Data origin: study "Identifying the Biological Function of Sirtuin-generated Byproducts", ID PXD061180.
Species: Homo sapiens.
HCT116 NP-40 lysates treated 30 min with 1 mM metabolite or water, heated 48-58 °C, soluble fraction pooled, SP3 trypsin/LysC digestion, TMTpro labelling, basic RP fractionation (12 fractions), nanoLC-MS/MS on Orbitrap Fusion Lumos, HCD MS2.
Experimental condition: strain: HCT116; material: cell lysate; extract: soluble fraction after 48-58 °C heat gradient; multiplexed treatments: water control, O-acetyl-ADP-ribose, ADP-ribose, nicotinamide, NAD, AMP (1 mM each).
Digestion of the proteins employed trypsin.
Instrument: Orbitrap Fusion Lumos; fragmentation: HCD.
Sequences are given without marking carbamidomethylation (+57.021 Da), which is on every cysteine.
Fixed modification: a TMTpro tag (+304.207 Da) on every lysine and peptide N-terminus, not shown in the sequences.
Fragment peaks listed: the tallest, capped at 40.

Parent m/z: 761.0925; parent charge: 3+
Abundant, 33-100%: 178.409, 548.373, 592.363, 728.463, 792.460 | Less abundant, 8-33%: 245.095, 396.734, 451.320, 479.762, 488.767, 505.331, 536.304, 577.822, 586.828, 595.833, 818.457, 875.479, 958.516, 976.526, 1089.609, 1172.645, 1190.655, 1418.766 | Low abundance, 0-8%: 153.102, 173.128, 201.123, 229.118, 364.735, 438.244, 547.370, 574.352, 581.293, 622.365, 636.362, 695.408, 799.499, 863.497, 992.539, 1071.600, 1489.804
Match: SLSPEGTLTVEAPM(+15.99)PK
Certainty: 99%
Modified residues: oxidation on M14
Formula: C88[13C]14H171N19[15N]4O32S
Calculated mass: 2280.2532 Da
Explained intensity: 72%
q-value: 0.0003
Protein's organism: Homo sapiens
Measured neutral mass: 2280.256 Da
Fragment assignments: 173.128 [int(LS-CO)] | 201.123 [int(LS)] | 229.118 [int(VE)] | 245.095 [int(PM(+15.99))] | 364.735 [y4-CH4SO++] | 396.734 [y4++] | 451.320 [y1] | 505.331 [b2] | 548.373 [y2] | 574.352 [b3-H2O] | 592.363 [b3] | 695.408 [y3] | 728.463 [y4-CH4SO] | 792.460 [y4] | 799.499 [y5-CH4SO] | 818.457 [b5] | 863.497 [y5] | 875.479 [b6] | 958.516 [b7-H2O] | 976.526 [b7] | 992.539 [y6] | 1071.600 [b8-H2O] | 1089.609 [b8] | 1172.645 [b9-H2O] | 1190.655 [b9] | 1418.766 [b11] | 1489.804 [b12]